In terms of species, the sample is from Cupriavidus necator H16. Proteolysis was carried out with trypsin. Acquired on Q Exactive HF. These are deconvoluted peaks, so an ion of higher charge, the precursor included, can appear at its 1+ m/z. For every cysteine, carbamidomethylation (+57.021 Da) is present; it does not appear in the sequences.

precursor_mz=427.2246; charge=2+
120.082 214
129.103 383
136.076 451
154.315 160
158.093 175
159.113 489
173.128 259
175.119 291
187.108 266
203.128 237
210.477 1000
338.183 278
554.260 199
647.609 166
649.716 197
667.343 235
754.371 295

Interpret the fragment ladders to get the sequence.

Precursor m/z = 427.2246, charge = 2+, neutral mass = 852.435 Da.

The y-ion series, read from the C-terminus, with a start of 19.018 (water plus a proton):
y1 175.119: +156.101 = R
y2 338.183: +163.064 = Y
y4 554.260: +216.077 = a gap consistent with D + T, or E + S
y5 667.343: +113.083 = L/I
y6 754.371: +87.028 = S
Final y -> MH+: 99.07 = V

Sequence with mass gaps: VSL<216.077>YR. Leu and Ile weigh the same, so both are written L.

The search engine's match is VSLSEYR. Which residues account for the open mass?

Gap 216.077 -> SE (216.075)
Peptide mass: 852.434 Da (calculated).

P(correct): 99%
Peak identities: 136.08 -> imm. Y, 158.09 -> y1-NH3, 159.11 -> a2, 175.12 -> y1, 187.11 -> b2, 338.18 -> y2, 554.26 -> y4, 667.34 -> y5, 754.37 -> y6